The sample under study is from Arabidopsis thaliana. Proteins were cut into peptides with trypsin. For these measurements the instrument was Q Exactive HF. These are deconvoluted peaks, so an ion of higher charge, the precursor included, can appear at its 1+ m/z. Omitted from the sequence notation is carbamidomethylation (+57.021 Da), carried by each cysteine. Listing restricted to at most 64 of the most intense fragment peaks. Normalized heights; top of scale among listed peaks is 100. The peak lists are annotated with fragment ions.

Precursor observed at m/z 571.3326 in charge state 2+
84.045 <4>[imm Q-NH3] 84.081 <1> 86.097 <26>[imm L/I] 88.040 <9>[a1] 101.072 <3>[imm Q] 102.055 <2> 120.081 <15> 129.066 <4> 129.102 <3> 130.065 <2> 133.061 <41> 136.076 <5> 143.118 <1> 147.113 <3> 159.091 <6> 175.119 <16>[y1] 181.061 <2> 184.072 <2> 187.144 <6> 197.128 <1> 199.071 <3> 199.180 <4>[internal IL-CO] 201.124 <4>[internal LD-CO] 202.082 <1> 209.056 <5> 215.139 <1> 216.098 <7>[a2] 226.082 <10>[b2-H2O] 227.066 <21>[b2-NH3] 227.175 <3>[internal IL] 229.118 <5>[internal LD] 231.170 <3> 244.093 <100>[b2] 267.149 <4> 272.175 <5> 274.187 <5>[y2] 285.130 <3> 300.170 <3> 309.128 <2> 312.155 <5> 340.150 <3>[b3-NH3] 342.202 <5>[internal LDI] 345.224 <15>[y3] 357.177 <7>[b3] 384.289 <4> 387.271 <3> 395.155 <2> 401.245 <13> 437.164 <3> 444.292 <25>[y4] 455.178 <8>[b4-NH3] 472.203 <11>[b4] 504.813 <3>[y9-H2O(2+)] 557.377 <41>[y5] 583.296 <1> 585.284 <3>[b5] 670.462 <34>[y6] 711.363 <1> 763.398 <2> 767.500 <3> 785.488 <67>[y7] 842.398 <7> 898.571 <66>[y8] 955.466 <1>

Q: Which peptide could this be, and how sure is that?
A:
- DQLDILVAVR, 99%

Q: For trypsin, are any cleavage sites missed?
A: Missed sites: 0.

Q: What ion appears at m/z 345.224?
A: m/z 345.224 is assigned as y3, that is, the last 3 residues (AVR), charge 1+.

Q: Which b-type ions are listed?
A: b2, b3, b4 and b5.